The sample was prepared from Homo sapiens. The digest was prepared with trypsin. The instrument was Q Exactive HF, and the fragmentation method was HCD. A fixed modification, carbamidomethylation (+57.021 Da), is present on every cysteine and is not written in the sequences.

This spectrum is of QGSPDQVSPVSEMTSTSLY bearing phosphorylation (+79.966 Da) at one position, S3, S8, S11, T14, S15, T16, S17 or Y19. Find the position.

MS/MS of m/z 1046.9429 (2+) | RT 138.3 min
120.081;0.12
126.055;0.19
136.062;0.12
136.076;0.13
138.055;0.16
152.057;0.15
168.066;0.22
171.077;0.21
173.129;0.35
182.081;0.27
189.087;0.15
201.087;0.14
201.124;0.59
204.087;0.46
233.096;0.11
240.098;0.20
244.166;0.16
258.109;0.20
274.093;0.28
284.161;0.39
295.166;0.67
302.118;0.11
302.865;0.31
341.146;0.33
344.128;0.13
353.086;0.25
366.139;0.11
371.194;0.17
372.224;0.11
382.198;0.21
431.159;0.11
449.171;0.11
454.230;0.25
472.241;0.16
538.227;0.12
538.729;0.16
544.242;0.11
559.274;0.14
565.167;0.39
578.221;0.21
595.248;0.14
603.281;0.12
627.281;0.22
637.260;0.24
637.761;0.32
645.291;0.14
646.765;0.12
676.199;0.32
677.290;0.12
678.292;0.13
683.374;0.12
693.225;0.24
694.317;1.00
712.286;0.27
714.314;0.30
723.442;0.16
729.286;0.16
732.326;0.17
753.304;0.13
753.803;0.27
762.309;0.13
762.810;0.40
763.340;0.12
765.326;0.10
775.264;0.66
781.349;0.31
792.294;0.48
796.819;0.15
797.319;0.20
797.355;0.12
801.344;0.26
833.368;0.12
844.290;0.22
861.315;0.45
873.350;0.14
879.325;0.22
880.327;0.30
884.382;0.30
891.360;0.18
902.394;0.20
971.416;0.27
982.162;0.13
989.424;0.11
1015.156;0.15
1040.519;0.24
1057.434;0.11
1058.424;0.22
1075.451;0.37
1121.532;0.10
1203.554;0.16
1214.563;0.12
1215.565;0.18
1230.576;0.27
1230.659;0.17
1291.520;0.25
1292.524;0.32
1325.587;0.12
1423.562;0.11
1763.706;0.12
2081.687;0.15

Evidence: b3 at 353.086, b5 at 565.167 and b7 at 792.294. Fits S3. Does not fit S8. There is a fit between b5 at 565.167, b7 at 792.294 and b10 at 1075.451 and S3, and none between b5 at 565.167, b7 at 792.294 and b10 at 1075.451 and S11. There is a fit between b5 at 565.167, b7 at 792.294 and b10 at 1075.451 and S3, and none between b5 at 565.167, b7 at 792.294 and b10 at 1075.451 and T14. The modification lies on S3, hence QGS[+79.9663]PDQVSPVSEMTSTSLY.

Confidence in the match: 0.99
Peak assignments:
Imm-Y 136.076
y1 182.081
internal VSP 284.161
y2 295.166
internal PDQ 341.146
b3 353.086
internal SPVS 371.194
y3 382.198
internal SEMT 449.171
internal PVSEM 544.242
b5 565.167
b6-H3PO4 595.248
internal PVSEMT 645.291
b6-NH3 676.199
b6 693.225
b7-H3PO4 694.317
b7-NH3 775.264
b8-H3PO4 781.349
b7 792.294
b8-H2O 861.315
b8 879.325
b10-H2O 1057.434
b10-NH3 1058.424
b10 1075.451
y11 1214.563
y11 13C 1215.565
b12 1291.520
b12 13C 1292.524